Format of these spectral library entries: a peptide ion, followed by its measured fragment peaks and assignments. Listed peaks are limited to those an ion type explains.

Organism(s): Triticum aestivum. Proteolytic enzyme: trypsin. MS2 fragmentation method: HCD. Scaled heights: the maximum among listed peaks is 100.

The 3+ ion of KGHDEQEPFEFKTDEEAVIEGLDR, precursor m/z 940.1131
110.072 34 imm H
120.081 48 imm F
175.120 50 y1
195.089 10 int GH
245.130 9 int PF
276.173 25 int FK
323.182 12 b3
374.173 24 int EPF
438.212 17 b4
460.252 30 y4
461.206 10 b8++
534.743 13 b9++
567.254 16 b5
589.297 18 y5
599.265 25 b10++
695.322 13 b6
702.378 47 y6
737.877 16 y13++
787.363 12 b13++
801.442 28 y7
807.341 9 b7-NH3
811.406 12 y14++
824.359 56 b7
844.885 12 b14++
845.394 15 b14++ M+1
872.491 38 y8
878.411 10 y22+++
934.110 12 p-H2O+++
997.989 17 y17++
1001.526 27 y9
1058.975 10 b18++
1068.474 16 b9
1130.562 39 y10
1179.498 9 b10-H2O
1197.528 46 b10
1228.592 10 y11-NH3
1245.603 47 y11
1248.590 13 y21++
1328.635 9 y12-H2O
1344.578 31 b11
1345.602 25 y23++
1346.651 100 y12
1474.731 20 y13
1621.791 13 y14
Estimated confidence: 99%